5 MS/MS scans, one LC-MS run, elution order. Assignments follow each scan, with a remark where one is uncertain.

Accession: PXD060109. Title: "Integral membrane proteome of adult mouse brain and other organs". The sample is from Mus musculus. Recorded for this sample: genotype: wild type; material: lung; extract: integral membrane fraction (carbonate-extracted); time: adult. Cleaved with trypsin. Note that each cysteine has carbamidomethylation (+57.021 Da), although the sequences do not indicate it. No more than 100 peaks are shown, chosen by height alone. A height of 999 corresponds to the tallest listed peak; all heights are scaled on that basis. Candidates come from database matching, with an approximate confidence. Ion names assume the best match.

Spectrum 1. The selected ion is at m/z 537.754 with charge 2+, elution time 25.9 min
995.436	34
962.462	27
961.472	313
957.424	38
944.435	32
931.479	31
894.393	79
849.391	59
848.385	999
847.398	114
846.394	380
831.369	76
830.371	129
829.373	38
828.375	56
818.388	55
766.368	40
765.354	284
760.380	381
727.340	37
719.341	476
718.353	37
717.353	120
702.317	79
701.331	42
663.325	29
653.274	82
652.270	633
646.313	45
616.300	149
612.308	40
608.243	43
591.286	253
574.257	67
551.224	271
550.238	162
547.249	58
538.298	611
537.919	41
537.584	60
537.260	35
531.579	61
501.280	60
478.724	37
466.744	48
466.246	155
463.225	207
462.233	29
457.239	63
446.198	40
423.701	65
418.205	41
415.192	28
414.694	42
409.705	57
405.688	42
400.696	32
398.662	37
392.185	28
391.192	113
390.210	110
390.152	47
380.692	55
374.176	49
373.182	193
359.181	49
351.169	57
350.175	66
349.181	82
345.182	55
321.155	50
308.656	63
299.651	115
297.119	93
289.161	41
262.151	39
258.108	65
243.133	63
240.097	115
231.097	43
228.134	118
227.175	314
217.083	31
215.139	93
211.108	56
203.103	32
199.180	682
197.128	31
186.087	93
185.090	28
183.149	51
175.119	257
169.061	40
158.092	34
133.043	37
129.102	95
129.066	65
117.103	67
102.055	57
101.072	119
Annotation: y6 760.380, y1 175.119, y3-NH3 373.182, y4 550.238, imm. Q 101.072, y3 390.210, b3-H2O 297.119, a1 102.055, y6²⁺ 380.692, b2-H2O 169.061, imm. C(cam) 133.043, y1-NH3 158.092, y5 663.325
Matches:
1) EGQPICSQR (prob. 80%)
Another precursor seems to contribute: RTDKDTEITCSER, 3+, precursor 537.59. Ions: y3 391.192, b4 501.280, y4 551.224, y5 652.270, b6 717.353, y6 765.354, b7 846.394, y7 894.393

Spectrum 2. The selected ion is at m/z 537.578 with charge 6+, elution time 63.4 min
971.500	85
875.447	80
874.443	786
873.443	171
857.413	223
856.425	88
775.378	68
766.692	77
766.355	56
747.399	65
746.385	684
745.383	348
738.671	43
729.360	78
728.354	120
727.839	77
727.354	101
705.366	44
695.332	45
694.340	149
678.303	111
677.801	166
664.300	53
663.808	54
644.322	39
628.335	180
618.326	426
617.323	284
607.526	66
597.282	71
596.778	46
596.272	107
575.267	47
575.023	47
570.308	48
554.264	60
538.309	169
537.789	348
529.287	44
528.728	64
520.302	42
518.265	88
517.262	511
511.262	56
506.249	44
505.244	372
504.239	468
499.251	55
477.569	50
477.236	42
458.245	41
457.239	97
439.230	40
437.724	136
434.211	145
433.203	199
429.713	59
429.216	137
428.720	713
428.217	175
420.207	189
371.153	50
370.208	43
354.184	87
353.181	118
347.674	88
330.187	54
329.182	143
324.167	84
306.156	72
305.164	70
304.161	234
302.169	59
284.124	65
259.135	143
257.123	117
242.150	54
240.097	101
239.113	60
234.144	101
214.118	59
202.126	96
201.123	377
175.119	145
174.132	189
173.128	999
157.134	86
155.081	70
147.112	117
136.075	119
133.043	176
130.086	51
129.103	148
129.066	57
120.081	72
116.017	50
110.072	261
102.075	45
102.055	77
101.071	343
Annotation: nothing assigned
Matches: unknown
Seems to contain ions of: SLQQLAEER, 2+, precursor 537.28. Ions: y1 175.119, b2 201.123, y2 304.161, b3 329.182, y3 433.203, b4 457.239, y4 504.239, y5 617.323, y6 745.383, y7 873.443

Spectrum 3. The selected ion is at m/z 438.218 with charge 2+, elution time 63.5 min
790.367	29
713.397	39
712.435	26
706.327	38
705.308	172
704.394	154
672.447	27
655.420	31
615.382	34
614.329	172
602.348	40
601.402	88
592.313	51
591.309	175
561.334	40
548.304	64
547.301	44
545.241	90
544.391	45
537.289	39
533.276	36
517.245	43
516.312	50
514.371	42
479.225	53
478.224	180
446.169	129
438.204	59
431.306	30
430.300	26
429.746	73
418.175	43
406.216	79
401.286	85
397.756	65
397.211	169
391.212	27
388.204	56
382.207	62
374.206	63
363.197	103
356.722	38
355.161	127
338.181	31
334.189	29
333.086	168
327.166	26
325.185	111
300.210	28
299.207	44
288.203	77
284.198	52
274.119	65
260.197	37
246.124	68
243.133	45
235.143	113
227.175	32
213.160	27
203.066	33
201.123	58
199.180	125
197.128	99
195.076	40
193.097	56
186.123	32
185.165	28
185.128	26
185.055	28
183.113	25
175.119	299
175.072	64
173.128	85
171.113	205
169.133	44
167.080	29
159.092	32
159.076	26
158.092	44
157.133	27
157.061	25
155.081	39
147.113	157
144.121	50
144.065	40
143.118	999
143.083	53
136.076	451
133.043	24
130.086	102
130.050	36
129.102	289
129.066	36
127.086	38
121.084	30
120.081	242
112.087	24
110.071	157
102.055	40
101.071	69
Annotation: nothing assigned
Matches: none found
Seems to contain ions of: GILIDTSR, 2+, precursor 437.75. Ions: b2 171.113, y1 175.119, b3 284.198, y3 363.197, y4 478.224, y5 591.309, y6 704.394

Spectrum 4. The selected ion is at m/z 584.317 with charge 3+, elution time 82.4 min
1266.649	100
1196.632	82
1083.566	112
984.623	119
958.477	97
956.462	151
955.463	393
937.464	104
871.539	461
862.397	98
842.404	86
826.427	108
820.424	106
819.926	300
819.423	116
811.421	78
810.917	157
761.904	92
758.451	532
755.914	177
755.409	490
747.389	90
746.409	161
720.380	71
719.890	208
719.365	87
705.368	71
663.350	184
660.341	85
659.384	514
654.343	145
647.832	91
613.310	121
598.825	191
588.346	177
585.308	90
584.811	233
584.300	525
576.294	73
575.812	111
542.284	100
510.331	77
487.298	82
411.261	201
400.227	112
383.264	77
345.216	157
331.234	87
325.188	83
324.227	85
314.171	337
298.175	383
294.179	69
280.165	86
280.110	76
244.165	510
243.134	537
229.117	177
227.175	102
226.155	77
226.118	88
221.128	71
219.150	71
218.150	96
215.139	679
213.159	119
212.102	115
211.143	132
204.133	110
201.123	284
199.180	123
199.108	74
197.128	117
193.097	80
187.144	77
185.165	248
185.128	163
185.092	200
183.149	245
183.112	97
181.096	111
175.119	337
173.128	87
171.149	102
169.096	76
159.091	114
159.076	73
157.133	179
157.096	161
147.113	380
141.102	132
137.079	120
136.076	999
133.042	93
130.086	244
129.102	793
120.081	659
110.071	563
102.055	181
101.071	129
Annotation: nothing assigned
Matches: unidentified
Seems to contain ions of: SPILVATAVAAR, 2+, precursor 584.86. Ions: y1 175.119, b2 185.092, b3 298.175, b4 411.261, y5 487.298, b5 510.331, y6 588.346, y7 659.384, y8 758.451, y9 871.539, y10 984.623

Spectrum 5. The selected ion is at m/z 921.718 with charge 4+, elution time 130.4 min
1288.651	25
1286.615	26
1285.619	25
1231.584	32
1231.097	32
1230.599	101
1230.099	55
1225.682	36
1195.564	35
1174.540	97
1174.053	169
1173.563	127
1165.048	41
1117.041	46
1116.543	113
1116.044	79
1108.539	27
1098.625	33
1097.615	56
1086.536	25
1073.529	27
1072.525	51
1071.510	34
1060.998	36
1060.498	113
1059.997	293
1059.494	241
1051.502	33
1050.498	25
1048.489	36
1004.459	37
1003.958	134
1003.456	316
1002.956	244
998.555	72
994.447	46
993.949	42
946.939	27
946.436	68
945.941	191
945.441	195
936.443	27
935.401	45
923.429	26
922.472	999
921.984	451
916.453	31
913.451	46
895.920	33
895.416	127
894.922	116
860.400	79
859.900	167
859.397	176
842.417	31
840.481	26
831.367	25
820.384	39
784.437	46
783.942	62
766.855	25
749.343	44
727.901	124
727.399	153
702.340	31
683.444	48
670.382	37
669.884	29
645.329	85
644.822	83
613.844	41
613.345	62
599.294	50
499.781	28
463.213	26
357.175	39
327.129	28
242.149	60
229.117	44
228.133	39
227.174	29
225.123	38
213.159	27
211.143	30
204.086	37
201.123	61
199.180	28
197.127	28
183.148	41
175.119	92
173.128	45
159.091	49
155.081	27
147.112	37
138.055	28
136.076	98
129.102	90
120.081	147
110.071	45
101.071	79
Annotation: nothing assigned
Matches: no peptide assigned